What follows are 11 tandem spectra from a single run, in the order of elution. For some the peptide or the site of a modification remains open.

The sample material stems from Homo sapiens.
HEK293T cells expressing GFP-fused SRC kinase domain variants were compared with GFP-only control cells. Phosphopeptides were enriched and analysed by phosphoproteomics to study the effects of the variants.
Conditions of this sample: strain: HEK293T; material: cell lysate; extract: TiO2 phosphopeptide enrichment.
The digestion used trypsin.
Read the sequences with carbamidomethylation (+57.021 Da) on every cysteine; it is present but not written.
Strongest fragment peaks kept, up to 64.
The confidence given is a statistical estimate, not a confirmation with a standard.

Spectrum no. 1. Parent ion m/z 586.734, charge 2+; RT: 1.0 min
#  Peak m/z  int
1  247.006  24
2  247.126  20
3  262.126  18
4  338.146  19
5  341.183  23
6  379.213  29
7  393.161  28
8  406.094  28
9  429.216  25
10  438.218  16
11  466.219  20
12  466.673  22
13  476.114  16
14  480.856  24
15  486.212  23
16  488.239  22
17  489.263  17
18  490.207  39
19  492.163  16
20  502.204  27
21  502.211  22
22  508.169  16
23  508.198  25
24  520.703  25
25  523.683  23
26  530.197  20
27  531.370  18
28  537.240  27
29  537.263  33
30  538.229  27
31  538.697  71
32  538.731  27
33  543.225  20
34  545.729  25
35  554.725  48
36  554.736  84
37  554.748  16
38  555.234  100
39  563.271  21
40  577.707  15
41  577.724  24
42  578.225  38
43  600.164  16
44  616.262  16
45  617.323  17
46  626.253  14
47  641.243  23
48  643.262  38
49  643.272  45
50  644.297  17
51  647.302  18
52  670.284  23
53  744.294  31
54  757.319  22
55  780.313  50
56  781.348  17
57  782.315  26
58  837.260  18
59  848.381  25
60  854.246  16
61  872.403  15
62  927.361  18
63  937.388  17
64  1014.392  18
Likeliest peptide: SASM[Oxidation]HPY[Phospho]QR (90%)
Interpreted peaks: 502.211 [a5] | 530.197 [b5] | 543.225 [y8++] | 554.736 [precursor-CH4SO++] | 555.234 [precursor-CH4SO++ isotope] | 577.724 [precursor-H2O++] | 578.225 [precursor-NH3++] | 643.262 [y4] | 780.313 [y5] | 927.361 [y6] | 1014.392 [y7]

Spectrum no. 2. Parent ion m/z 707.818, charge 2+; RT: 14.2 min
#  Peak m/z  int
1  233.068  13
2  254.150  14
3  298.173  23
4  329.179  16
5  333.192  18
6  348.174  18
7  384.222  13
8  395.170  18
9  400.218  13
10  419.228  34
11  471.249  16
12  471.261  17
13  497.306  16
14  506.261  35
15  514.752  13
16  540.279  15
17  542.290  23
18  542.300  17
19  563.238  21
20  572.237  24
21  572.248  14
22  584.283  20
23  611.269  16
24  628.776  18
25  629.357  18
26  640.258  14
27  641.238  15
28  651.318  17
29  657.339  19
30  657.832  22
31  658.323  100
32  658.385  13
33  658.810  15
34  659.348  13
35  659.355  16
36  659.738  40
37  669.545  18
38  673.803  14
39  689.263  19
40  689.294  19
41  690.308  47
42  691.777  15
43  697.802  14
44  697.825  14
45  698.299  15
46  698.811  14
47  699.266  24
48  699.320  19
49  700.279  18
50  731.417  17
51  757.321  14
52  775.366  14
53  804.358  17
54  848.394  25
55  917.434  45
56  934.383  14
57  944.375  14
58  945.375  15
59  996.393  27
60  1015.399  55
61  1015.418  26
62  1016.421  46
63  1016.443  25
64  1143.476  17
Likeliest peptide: ASIQAAS[Phospho]AESSGQK (95%)
Interpreted peaks: 254.150 [b3-H2O] | 384.222 [internal IQAA] | 400.218 [b4] | 419.228 [y4] | 471.261 [b5] | 506.261 [y5] | 542.290 [b6] | 563.238 [y11-H2O++] | 572.237 [y11++] | 628.776 [y12++] | 698.811 [precursor-H2O++] | 775.366 [y8-H3PO4] | 917.434 [y10-H3PO4] | 944.375 [y9] | 945.375 [y9 isotope] | 996.393 [b10] | 1015.418 [y10] | 1143.476 [y11]

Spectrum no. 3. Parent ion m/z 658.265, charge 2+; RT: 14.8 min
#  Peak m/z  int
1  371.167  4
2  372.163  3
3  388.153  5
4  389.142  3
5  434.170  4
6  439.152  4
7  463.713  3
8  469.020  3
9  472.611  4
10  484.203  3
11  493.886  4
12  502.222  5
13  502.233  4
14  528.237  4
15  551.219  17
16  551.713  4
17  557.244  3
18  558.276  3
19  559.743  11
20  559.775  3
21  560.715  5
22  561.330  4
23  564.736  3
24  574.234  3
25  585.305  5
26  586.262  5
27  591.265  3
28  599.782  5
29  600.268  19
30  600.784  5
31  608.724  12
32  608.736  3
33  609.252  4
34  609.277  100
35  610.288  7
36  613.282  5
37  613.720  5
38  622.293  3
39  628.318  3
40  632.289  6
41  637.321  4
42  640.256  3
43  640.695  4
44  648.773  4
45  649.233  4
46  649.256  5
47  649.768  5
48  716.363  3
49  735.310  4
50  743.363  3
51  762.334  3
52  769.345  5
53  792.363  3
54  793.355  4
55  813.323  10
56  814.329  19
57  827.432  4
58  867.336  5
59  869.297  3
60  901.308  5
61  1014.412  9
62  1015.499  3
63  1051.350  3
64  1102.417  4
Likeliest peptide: VDSFHES[Phospho]TEGK (70%); VDSFHEST[Phospho]EGK (25%)
Interpreted peaks for the leading candidate: 434.170 [y7++] | 502.233 [y9-H3PO4++] | 551.219 [y9++] | 559.743 [y10-H3PO4++] | 586.262 [b5] | 608.724 [y10++] | 609.277 [precursor-H3PO4++] | 632.289 [y6-H3PO4] | 649.256 [precursor-H2O++] | 649.768 [precursor-NH3++] | 769.345 [y7-H3PO4] | 867.336 [y7] | 1014.412 [y8]

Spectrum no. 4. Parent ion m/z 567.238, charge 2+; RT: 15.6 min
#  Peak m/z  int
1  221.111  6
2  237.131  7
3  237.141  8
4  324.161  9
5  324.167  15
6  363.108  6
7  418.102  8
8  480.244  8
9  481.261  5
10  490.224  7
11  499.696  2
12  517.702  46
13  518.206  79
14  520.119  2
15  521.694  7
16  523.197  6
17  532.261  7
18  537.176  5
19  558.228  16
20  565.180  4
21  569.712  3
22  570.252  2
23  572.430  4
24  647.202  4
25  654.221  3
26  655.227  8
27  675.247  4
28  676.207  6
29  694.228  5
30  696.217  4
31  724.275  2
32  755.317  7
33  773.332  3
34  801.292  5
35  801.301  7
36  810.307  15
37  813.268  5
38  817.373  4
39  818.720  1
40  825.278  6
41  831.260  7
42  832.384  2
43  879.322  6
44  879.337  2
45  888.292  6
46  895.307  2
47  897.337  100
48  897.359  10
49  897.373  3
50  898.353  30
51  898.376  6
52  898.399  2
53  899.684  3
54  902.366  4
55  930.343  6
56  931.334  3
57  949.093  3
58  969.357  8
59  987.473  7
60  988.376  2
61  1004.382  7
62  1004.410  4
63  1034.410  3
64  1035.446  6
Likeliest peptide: VHSSY[Phospho]FEGK (99%)
Interpreted peaks: 237.131 [b2] | 324.167 [b3] | 418.102 [internal SSY[Phospho]] | 480.244 [y4] | 517.702 [y8++] | 558.228 [precursor-H2O++] | 654.221 [b5] | 801.301 [b6] | 810.307 [y6] | 879.322 [y7-H2O] | 897.337 [y7] | 930.343 [b7] | 969.357 [b8-H2O] | 1034.410 [y8]

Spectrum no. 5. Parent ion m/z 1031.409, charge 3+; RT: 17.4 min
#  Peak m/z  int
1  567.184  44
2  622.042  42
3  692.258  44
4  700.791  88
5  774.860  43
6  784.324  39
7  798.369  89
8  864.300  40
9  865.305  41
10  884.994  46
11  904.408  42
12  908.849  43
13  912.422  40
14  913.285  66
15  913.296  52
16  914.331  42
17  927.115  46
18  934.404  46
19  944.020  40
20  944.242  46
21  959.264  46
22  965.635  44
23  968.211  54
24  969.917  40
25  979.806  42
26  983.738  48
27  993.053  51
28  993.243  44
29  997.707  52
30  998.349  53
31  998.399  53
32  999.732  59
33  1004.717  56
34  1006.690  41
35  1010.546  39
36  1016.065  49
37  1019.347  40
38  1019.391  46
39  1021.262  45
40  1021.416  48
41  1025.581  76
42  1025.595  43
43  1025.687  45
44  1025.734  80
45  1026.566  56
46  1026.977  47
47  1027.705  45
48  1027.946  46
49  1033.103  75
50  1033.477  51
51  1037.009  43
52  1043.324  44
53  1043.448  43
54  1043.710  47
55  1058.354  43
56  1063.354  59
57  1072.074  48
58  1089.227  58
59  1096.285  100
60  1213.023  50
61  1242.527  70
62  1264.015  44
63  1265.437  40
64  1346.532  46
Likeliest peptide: SGGNSYGSGGASY[Phospho]NPGSHGGYGGGSGGGSSYQGK (20%); SGGNSY[Phospho]GSGGASYNPGSHGGYGGGSGGGSSYQGK (15%); SGGNSYGSGGASYNPGSHGGY[Phospho]GGGSGGGSSYQGK (5%); SGGNSYGSGGASYNPGSHGGYGGGSGGGSSY[Phospho]QGK (5%); anything else (55%)
Interpreted peaks for the leading candidate: 692.258 [b8-H2O] | 934.404 [y21++] | 1025.734 [precursor-NH3+++] | 1264.015 [y28++]

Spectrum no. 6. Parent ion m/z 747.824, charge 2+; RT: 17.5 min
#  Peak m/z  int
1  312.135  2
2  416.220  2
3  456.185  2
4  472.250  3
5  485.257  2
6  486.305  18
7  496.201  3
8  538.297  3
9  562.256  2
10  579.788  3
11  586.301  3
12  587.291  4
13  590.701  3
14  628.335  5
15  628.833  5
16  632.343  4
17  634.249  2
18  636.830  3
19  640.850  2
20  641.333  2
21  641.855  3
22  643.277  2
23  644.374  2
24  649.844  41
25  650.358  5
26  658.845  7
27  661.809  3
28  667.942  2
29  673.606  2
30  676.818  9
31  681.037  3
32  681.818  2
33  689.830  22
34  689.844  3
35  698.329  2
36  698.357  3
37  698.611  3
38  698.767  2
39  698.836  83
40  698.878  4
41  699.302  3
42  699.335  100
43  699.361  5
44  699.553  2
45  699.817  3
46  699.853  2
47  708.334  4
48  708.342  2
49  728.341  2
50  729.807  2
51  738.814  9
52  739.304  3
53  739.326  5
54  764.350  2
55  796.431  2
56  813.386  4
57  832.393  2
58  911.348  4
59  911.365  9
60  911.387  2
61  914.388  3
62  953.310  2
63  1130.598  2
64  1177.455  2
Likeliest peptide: RSATS[Phospho]TSAS[Phospho]PTLR (20%); RSATS[Phospho]TS[Phospho]ASPTLR (15%); RSATSTS[Phospho]AS[Phospho]PTLR (10%); RSATST[Phospho]SAS[Phospho]PTLR (10%); anything else (45%)
Interpreted peaks for the leading candidate: 416.220 [b4] | 456.185 [b9-H3PO4++] | 486.305 [y4] | 586.301 [b6-H3PO4] | 698.836 [precursor-H3PO4++] | 699.335 [precursor-H3PO4++ isotope] | 738.814 [precursor-H2O++] | 739.304 [precursor-NH3++] | 911.365 [b9-H3PO4]

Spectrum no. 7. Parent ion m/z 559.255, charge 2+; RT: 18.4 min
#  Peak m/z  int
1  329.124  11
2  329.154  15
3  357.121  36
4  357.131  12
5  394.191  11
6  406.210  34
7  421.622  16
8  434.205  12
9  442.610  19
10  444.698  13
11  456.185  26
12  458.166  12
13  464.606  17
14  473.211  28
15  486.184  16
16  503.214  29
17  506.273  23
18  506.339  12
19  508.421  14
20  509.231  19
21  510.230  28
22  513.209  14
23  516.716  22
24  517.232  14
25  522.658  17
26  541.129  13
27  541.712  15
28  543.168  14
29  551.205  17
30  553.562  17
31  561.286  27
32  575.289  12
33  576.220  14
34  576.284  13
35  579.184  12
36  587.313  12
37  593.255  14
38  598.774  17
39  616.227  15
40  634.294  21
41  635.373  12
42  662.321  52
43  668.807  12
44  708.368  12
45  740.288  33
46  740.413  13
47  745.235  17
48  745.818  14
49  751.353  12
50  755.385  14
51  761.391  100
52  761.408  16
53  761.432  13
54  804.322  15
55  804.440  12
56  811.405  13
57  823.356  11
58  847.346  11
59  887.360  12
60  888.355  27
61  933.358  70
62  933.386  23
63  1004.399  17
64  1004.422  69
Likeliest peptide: IY[Phospho]VSANSGAR (90%)
Interpreted peaks: 329.124 [a2] | 357.121 [b2] | 456.185 [b3] | 575.289 [y6] | 662.321 [y7] | 761.391 [y8] | 1004.422 [y9]

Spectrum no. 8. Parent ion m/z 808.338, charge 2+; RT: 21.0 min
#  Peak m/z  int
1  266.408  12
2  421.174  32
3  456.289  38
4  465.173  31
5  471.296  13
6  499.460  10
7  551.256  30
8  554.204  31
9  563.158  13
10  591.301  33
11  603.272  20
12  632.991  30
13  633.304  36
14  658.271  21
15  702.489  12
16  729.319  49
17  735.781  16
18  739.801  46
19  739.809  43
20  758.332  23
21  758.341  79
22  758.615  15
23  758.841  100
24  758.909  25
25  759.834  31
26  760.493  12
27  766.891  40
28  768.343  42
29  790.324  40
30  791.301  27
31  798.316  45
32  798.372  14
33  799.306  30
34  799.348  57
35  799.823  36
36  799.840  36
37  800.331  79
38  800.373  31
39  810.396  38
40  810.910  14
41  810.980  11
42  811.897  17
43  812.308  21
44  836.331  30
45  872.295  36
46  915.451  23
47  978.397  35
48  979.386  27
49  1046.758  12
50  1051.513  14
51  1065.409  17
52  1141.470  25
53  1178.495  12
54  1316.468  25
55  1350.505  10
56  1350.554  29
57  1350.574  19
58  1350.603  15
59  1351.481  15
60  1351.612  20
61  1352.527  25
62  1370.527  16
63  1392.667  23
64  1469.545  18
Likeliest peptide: HQGDLSSGY[Phospho]LDDTK (98%)
Interpreted peaks: 551.256 [b5] | 591.301 [y5] | 739.809 [y13++] | 799.823 [precursor-NH3++] | 978.397 [y8] | 1065.409 [y9] | 1178.495 [y10] | 1350.505 [b12-H2O] | 1350.554 [y12] | 1351.481 [b12-NH3] | 1469.545 [b13]

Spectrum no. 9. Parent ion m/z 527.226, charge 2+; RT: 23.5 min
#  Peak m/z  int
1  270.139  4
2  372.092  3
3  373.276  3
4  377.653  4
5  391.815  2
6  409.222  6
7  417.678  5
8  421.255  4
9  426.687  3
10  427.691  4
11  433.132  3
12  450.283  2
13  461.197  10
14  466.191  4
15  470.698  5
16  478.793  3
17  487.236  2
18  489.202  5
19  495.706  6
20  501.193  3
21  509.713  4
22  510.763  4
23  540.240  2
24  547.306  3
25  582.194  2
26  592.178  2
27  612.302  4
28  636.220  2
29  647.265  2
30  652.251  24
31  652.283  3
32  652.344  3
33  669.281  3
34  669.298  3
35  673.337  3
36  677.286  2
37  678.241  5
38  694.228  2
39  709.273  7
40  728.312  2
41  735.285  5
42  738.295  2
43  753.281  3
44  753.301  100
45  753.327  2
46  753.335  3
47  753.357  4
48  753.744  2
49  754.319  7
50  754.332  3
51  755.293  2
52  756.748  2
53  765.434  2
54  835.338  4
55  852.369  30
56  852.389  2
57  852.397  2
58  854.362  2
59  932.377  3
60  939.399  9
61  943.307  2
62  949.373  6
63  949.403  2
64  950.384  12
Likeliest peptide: NSVTY[Phospho]SFR (99%)
Interpreted peaks: 409.222 [y3] | 417.678 [y6-H2O++] | 426.687 [y6++] | 461.197 [y7-H2O++] | 652.251 [y4] | 735.285 [y5-H2O] | 753.301 [y5] | 835.338 [y6-NH3] | 852.369 [y6] | 939.399 [y7]

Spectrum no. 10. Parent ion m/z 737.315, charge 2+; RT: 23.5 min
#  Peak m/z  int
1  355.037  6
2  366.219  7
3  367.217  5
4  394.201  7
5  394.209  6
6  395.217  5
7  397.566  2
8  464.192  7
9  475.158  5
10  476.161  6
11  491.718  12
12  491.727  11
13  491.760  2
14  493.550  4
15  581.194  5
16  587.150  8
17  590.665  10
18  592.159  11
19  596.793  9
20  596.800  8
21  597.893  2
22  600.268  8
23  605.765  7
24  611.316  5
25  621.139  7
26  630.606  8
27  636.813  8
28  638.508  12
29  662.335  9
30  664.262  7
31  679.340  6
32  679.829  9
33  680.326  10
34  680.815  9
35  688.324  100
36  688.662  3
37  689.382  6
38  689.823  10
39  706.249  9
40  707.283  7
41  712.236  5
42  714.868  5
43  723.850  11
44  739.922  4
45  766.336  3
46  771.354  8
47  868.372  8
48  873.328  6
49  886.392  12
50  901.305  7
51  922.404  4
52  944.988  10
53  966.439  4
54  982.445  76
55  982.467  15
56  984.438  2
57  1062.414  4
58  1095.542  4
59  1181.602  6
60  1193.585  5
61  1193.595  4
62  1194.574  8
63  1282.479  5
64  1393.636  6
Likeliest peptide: NS[Phospho]PLPNCTYATR (90%)
Interpreted peaks: 394.209 [b4-H3PO4] | 475.158 [b4-NH3] | 491.727 [y8++] | 596.793 [y10++] | 611.316 [y5] | 688.324 [precursor-H3PO4++] | 707.283 [internal PNCTYA] | 771.354 [y6] | 868.372 [y7-NH3] | 982.445 [y8] | 1095.542 [y9] | 1282.479 [b11-NH3]

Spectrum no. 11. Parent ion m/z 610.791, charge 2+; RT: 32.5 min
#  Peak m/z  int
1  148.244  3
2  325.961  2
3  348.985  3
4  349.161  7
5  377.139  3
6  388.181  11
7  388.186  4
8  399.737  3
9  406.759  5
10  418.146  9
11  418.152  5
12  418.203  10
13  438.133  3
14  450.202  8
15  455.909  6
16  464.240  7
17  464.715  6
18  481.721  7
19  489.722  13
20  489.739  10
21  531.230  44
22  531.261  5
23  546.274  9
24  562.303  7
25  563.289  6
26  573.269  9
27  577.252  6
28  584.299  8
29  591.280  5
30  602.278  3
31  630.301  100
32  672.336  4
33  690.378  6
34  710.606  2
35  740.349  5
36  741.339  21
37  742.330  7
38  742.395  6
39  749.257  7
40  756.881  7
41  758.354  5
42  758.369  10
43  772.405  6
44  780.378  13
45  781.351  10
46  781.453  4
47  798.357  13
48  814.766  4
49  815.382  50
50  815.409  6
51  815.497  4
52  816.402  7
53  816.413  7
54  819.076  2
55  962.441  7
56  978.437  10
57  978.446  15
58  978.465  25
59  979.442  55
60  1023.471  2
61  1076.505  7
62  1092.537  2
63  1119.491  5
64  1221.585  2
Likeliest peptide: ELYGQVLY[Phospho]R (99%)
Interpreted peaks: 388.186 [b3-H2O] | 418.146 [y2] | 489.722 [y7++] | 531.230 [y3] | 546.274 [y8++] | 573.269 [b5-H2O] | 591.280 [b5] | 602.278 [precursor-NH3++] | 630.301 [y4] | 672.336 [b6-H2O] | 741.339 [y5-NH3] | 758.354 [y5] | 798.357 [y6-NH3] | 815.382 [y6] | 978.446 [y7]